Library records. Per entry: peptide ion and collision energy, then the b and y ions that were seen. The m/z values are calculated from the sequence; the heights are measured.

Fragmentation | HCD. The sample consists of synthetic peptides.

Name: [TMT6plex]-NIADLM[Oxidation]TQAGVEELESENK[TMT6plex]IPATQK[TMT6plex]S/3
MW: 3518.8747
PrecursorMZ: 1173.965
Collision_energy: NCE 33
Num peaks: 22
344.213 310 b1
457.297 240 b2
463.308 110 y2
528.334 180 b3
591.366 100 y3
643.361 609 b4
665.927 80 y8^2+
692.414 100 y4
722.948 80 y9^2+
756.445 240 b5
787.469 60 y10^2+
830.985 100 y11^2+
860.504 999 y6
903.481 70 b6
952.049 70 y13^2+
973.588 140 y7
1004.528 30 b7
1016.570 70 y14^2+
1132.587 80 b8
1159.136 70 y17^2+
1274.154 40 b19^2+
1309.208 30 y20^2+

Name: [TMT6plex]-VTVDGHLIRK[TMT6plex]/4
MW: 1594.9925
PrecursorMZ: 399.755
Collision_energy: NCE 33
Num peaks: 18
299.206 160 y5^3+
318.213 200 y6^3+
323.234 120 y3^2+
329.239 370 b1
356.556 50 y7^3+
376.276 220 y1
379.776 549 y4^2+
407.582 50 b9^3+
419.735 20 b6^2+
430.286 809 b2
448.306 200 y5^2+
476.816 679 y6^2+
529.355 150 b3
534.330 999 y7^2+
583.864 70 y8^2+
634.388 60 y9^2+
644.382 190 b4
701.403 130 b5

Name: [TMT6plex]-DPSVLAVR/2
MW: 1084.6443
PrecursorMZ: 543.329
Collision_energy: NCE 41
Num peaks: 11
175.119 280 y1
274.187 20 y2
345.197 360 b1
458.309 20 y4
529.282 100 b3
557.377 20 y5
628.350 270 b4
644.409 20 y6
741.462 999 y7
812.472 120 b6
911.540 30 b7

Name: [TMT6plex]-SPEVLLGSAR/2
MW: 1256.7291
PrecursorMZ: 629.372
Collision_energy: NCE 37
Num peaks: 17
175.119 549 y1
246.156 70 y2
317.202 849 b1
333.188 40 y3
390.210 130 y4
471.274 10 y9^2+
503.294 130 y5
543.298 380 b3
616.378 160 y6
642.366 639 b4
715.446 310 y7
755.450 619 b5
844.489 80 y8
868.534 180 b6
925.556 140 b7
941.541 999 y9
1012.588 100 b8

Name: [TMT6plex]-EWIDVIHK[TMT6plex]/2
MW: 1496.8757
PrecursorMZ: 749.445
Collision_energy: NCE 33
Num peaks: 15
359.213 490 b1
376.276 669 y1
513.335 799 y2
545.292 320 b2
570.342 50 y7^2+
626.419 340 y3
658.376 260 b3
725.487 509 y4
773.403 999 b4
840.514 390 y5
872.472 569 b5
953.598 230 y6
985.556 669 b6
1122.615 180 b7
1139.677 300 y7

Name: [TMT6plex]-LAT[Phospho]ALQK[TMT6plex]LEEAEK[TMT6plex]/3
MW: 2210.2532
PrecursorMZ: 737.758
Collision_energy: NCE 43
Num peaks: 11
343.254 999 b1
376.276 789 y1
414.291 430 b2
505.318 240 y2
576.355 390 y3
652.895 120 y7^2+
716.924 40 y8^2+
773.466 70 y9^2+
808.985 160 y10^2+
834.441 310 y5
947.525 290 y6

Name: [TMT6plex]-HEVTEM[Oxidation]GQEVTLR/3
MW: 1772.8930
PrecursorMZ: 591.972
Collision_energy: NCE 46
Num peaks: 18
175.119 400 y1
184.118 80 b1^2+
248.639 210 b2^2+
288.203 100 y2
298.174 70 b3^2+
348.698 50 b4^2+
367.229 749 b1
389.251 200 y3
413.219 40 b5^2+
488.319 250 y4
496.272 999 b2
515.247 10 b7^2+
595.340 320 b3
617.362 230 y5
696.388 120 b4
745.420 50 y6
802.442 230 y7
825.430 90 b5

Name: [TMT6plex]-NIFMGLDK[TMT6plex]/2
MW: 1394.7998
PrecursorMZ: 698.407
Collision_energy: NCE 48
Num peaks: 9
344.213 999 b1
376.276 360 y1
457.297 320 b2
491.303 70 y2
604.366 180 b3
661.408 60 y4
735.406 40 b4
792.428 70 b5
939.517 20 y6

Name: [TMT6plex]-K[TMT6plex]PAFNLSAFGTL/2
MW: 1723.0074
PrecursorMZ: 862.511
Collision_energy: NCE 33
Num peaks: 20
132.102 20 y1
233.150 100 y2
290.171 30 y3
437.239 30 y4
565.360 300 b6^2+
587.428 300 b1
608.876 759 b7^2+
644.395 999 b8^2+
717.929 450 b9^2+
746.440 450 b10^2+
755.518 20 b3
796.964 230 b11^2+
902.586 30 b4
1016.629 60 b5
1129.713 50 b6
1137.594 20 y11
1216.745 60 b7
1287.782 70 b8
1434.851 20 b9
1491.872 10 b10

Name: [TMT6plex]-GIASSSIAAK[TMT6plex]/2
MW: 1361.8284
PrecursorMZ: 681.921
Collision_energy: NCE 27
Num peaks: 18
287.192 320 b1
376.276 999 y1
400.276 809 b2
447.313 619 y2
471.313 529 b3
518.350 699 y3
558.345 410 b4
631.434 280 y4
645.377 370 b5
718.466 370 y5
732.409 320 b6
805.498 370 y6
845.493 430 b7
892.530 470 y7
916.530 390 b8
963.567 579 y8
987.567 260 b9
1076.651 100 y9

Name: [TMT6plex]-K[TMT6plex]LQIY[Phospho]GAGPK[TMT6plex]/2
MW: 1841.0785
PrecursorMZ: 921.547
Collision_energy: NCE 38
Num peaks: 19
376.276 500 y1
473.328 779 y2
530.350 729 y3
587.428 999 b1
601.387 180 y4
621.357 50 b6^2+
656.875 40 b7^2+
658.409 380 y5
685.386 110 b8^2+
700.512 460 b2
828.571 599 b3
901.438 220 y6
941.655 290 b4
1014.522 150 y7
1184.684 100 b5
1241.706 70 b6
1255.665 180 y9
1312.743 140 b7
1369.765 120 b8

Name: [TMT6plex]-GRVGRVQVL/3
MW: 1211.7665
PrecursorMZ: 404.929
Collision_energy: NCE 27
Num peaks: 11
132.102 699 y1
222.150 533 b2^2+
231.170 266 y2
271.684 33 b3^2+
378.246 200 b5^2+
427.780 999 b6^2+
491.809 133 b7^2+
541.343 100 b8^2+
599.383 67 b4
671.420 67 y6
770.488 133 y7

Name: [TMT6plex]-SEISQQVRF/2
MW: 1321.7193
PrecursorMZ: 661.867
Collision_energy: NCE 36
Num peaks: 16
166.086 90 y1
317.202 280 b1
322.187 150 y2
421.256 120 y3
446.245 979 b2
549.314 80 y4
559.329 969 b3
579.327 569 b8^2+
646.361 689 b4
677.373 100 y5
764.405 370 y6
774.419 819 b5
877.489 539 y7
902.478 999 b6
1001.547 390 b7
1006.532 330 y8

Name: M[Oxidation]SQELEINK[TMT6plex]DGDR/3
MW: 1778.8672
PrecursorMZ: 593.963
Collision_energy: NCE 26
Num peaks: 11
175.119 154 y1
235.075 154 b2
363.133 154 b3
467.251 307 y6^2+
492.176 77 b4
523.793 230 y7^2+
588.315 999 y8^2+
644.857 461 y9^2+
709.378 538 y10^2+
773.407 461 y11^2+
816.923 230 y12^2+